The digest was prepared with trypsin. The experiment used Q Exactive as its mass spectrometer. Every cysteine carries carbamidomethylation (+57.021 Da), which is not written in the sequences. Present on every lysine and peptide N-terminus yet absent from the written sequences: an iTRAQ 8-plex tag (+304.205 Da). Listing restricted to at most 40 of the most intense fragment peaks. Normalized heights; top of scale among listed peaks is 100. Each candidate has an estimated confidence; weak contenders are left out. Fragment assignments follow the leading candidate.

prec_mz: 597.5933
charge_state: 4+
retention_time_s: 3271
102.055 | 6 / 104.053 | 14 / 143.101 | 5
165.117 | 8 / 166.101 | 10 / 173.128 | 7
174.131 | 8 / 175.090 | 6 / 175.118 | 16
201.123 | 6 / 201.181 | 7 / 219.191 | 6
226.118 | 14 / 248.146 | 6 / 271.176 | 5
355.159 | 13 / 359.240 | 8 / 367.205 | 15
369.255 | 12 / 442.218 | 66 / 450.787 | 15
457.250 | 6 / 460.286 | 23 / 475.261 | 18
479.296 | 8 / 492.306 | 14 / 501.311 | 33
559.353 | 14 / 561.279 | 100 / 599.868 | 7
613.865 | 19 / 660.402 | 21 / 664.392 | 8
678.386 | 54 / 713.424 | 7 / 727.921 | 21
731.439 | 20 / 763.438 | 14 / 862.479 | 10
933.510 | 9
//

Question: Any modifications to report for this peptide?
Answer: Negative.

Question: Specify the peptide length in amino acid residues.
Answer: 16 amino acid residues.

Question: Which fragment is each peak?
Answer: 102.055 -> immonium E, 104.053 -> immonium M, 173.128 -> internal TV-CO, 175.118 -> y(1), 201.123 -> internal TV, 226.118 -> internal PQ, 271.176 -> y(2)-NH3, 355.159 -> internal PQE, 359.240 -> y(3), 369.255 -> b(1)++, 450.787 -> b(2)++, 460.286 -> y(4), 492.306 -> b(3)-H2O++, 501.311 -> b(3)++, 559.353 -> y(5), 613.865 -> b(5)++, 660.402 -> y(6), 678.386 -> b(6)++, 713.424 -> y(7)-H2O, 727.921 -> b(7)++, 731.439 -> y(7), 763.438 -> b(8)++, 862.479 -> y(8), 933.510 -> y(9)

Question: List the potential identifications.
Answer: KYTPQEVAMATVTALR, probability 0.99

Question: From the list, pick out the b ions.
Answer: b1, b2, b3, b5, b6, b7 and b8.

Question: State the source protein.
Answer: Fructose-bisphosphate aldolase (A0A161BXA8), residues 243 to 258.